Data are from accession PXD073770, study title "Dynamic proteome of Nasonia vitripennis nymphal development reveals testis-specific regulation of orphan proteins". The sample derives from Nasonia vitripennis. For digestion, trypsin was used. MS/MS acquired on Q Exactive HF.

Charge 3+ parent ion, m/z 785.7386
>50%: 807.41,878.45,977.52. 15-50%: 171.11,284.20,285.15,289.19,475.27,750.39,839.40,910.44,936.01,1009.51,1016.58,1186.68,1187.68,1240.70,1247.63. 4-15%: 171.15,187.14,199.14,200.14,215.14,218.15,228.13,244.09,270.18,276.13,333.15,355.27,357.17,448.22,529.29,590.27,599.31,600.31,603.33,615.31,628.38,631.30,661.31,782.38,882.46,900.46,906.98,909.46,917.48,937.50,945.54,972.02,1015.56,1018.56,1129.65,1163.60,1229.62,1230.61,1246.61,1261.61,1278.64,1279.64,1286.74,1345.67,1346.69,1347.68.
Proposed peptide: unidentified
Precursor neutral mass: 2354.194 Da